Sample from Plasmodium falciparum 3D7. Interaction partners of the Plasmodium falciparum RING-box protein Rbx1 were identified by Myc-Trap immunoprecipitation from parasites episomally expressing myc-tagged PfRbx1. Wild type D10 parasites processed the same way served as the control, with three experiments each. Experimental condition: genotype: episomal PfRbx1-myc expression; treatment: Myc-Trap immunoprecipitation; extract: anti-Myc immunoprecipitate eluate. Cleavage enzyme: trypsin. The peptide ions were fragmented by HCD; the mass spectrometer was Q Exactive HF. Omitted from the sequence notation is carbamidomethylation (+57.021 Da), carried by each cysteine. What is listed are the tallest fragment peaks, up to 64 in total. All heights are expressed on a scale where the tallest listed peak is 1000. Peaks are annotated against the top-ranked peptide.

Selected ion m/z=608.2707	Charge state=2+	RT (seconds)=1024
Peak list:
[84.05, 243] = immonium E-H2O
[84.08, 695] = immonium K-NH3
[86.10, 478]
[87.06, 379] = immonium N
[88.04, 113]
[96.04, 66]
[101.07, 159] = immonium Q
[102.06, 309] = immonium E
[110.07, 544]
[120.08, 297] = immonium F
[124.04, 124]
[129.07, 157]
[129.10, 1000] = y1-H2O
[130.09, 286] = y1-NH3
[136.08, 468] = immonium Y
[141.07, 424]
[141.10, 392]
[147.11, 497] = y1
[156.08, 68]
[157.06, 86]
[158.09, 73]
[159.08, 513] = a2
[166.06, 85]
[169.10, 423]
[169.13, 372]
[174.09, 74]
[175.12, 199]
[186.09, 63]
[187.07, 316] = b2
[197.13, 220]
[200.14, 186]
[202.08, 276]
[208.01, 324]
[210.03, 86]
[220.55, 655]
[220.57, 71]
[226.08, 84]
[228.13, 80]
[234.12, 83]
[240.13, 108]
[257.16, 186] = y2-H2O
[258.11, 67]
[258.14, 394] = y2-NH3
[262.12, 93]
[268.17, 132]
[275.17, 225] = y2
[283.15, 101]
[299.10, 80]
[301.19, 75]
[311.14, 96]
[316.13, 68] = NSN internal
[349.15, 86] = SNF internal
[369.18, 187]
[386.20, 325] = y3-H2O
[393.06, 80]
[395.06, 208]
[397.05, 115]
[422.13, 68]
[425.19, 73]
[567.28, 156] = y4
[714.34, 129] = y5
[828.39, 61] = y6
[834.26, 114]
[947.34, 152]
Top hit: GENSNFYEQK [very strong, 99%]
Modified residues: none
Monoisotopic mass: 1214.5204 Da
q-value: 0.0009
Organism: Plasmodium falciparum
Precursor neutral mass: 1214.527 Da
Order not fixed by the main ion series: G1-E2, N3-S4, Y7-E8